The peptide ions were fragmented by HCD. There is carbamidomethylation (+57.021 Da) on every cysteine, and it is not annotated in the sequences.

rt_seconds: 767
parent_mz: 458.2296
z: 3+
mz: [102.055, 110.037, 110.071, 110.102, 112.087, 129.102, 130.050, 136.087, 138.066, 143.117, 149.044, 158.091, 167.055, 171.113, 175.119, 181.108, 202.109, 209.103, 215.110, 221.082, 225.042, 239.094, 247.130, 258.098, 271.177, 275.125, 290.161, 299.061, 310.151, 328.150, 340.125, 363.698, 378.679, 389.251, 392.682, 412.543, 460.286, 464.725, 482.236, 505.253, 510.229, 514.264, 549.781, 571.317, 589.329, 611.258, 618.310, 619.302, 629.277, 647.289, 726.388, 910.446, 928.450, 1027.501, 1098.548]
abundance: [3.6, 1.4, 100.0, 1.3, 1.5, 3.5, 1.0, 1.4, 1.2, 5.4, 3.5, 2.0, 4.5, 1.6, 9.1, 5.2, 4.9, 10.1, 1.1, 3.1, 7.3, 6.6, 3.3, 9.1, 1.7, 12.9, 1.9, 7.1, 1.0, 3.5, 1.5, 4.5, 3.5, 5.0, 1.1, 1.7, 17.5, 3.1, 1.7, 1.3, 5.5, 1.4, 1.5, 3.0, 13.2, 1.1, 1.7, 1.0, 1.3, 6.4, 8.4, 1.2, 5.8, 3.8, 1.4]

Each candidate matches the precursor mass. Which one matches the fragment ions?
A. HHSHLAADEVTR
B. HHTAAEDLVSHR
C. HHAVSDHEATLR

C = HHAVSDHEATLR.

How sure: very strong, 99%
Annotated peaks:
ion	m/z
immonium E	102.055
immonium H	110.071
immonium R-NH3	112.087
b2++	138.066
int. AV-CO	143.117
y1-NH3	158.091
int. AV	171.113
y1	175.119
int. HA-CO	181.108
int. HA	209.103
a2	247.130
y2-NH3	271.177
b2	275.125
b3-H2O	328.150
int. SDH	340.125
y6++	363.698
y3	389.251
b7++	392.682
y11+++	412.543
y4	460.286
y8++	464.725
y9-H2O++	505.253
y9++	514.264
y10++	549.781
y5-H2O	571.317
y5	589.329
y11++	618.310
b6-H2O	629.277
b6	647.289
y6	726.388
y8	928.450
y10	1098.548